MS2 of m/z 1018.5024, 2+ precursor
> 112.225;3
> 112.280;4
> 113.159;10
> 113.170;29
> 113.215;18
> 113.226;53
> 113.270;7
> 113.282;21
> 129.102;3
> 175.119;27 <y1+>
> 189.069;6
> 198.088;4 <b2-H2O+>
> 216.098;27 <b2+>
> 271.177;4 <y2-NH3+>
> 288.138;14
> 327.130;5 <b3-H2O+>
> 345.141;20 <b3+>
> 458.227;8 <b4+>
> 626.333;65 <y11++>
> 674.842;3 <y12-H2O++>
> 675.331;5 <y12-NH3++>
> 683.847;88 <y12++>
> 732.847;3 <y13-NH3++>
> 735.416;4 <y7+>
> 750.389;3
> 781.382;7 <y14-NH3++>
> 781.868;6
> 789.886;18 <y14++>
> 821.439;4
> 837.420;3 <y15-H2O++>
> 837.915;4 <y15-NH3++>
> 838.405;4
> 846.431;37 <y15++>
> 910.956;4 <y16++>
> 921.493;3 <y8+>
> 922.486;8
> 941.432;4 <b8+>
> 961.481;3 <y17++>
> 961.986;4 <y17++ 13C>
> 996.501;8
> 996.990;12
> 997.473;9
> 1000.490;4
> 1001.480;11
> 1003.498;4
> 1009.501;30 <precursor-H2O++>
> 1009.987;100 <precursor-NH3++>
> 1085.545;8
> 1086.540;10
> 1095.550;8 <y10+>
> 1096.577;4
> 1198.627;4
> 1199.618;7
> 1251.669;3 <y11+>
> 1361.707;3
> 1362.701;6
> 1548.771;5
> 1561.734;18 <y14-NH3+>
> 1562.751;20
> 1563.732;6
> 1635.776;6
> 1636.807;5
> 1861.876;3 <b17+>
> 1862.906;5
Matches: {"NTEIPDDRSSWGGFSVLR": "99%"}
Mods: none
Elemental formula: C88H134N26O30
Monoisotopic mass: 2034.9759 Da
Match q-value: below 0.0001
Protein match: Endothelin-converting enzyme 1 (Celly_1578, F0RA58)
Protein positions: 71-88

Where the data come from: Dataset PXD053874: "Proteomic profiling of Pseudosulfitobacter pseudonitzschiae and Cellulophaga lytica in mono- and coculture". The study covers Cellulophaga lytica and Pseudosulfitobacter pseudonitzschiae. Experimental condition: material: cells from agar colonies; medium: RMAR agar (1.2% agar). The digest was prepared with trypsin. The mass spectrometer used was Orbitrap Exploris 480, with HCD as the fragmentation method.